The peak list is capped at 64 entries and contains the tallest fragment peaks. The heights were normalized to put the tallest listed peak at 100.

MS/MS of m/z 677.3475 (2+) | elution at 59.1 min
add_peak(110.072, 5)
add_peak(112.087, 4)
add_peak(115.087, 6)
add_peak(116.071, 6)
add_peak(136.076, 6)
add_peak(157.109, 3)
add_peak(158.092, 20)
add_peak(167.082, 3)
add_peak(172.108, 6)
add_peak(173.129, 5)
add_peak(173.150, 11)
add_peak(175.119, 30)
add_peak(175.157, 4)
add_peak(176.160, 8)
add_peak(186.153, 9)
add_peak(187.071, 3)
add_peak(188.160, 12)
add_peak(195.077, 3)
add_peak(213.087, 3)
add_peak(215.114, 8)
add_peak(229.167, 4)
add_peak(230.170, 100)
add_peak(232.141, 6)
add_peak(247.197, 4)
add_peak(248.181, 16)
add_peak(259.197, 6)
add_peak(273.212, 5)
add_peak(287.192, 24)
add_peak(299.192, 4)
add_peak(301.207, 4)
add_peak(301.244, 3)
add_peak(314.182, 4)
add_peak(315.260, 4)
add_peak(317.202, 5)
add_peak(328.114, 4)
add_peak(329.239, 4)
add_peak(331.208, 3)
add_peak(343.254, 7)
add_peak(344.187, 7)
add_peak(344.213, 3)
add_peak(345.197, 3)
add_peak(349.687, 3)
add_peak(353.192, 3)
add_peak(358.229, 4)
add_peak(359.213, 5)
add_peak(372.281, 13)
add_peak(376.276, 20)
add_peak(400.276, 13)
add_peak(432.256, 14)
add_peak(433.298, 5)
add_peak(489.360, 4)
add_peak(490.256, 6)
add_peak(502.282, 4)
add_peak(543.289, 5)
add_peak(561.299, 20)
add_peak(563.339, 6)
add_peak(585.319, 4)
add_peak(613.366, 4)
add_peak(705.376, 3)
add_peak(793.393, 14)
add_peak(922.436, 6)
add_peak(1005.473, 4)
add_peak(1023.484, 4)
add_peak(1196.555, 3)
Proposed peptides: {"(tmt)-GIYDDETVGR": "99%"}
Mods: a TMT 6/10/11-plex tag on the N-terminus
Chemical formula: C55[13C]4H93N14[15N]O21
Precursor error: +2.2 ppm
Explained intensity: 58%
Bond coverage: 8 of 9
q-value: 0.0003
Order not shown by the fragments: none
Explained peaks: [(112.09, "immonium R-NH3"), (136.08, "immonium Y"), (157.11, "y1-H2O"), (158.09, "y1-NH3"), (175.12, "y1"), (215.11, "y2-NH3"), (230.17, "whole tag"), (232.14, "y2"), (259.20, "a1"), (287.19, "b1"), (314.18, "y3-NH3"), (331.21, "y3"), (372.28, "a2"), (400.28, "b2"), (432.26, "y4"), (543.29, "y5-H2O"), (561.30, "y5"), (563.34, "b3"), (793.39, "b5"), (922.44, "b6"), (1005.47, "b7-H2O"), (1023.48, "b7")]

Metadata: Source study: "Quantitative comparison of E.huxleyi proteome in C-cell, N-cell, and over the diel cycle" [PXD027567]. Species sampled: Emiliania huxleyi. The protease here was trypsin. The fragmentation method was HCD, and the measurements were made on Q Exactive HF.